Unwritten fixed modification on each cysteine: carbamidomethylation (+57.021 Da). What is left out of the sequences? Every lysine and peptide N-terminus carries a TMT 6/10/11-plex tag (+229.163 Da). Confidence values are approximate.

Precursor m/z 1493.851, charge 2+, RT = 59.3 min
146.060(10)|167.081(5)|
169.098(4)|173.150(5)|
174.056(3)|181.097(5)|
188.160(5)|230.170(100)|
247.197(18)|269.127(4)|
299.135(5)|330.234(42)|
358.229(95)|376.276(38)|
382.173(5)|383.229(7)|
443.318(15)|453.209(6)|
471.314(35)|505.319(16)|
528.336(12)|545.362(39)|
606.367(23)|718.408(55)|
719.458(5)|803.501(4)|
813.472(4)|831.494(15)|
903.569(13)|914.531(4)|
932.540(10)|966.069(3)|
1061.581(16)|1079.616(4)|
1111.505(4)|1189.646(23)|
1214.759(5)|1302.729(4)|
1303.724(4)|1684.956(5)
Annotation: internal-AP = 169.098 | cleaved tag = 230.170 | internal-PSGG = 299.135 | a1 = 330.234 | b1 = 358.229 | y1 = 376.276 | internal-APTL = 383.229 | a2 = 443.318 | b2 = 471.314 | y2 = 505.319 | b3 = 528.336 | y3 = 606.367 | b4 = 718.408 | y4 = 719.458 | a5 = 803.501 | b5 = 831.494 | y6 = 903.569 | b6-H2O = 914.531 | b6 = 932.540 | b7 = 1061.581 | b8 = 1189.646 | y9 = 1214.759 | b9 = 1302.729 | b9 13C = 1303.724
Suggested sequence: QIGW(kyn)LTEQLPSGGTAPTLALLTEK
Conf.: 90%
Formula: C129[13C]8H226N30[15N]2O41
Calculated monoisotopic mass: 2985.6792 Da
Matched intensity: 81%
Bonds covered: 15 of 23
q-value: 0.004
Species: Mus musculus
Observed mass: 2985.687 Da

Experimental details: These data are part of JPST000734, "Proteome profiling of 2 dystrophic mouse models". Taxon: Mus musculus. Sample conditions: strain: C57BL/6 background; material: tibialis anterior muscle; health: mixed: healthy and Duchenne muscular dystrophy models; time: 80 weeks of age; multiplexed genotypes: wild type, mdx, mdx52 (3 mice each); fraction: IEF fraction 56. Proteolysis was carried out with trypsin. Instrument = Q Exactive; fragmentation = HCD.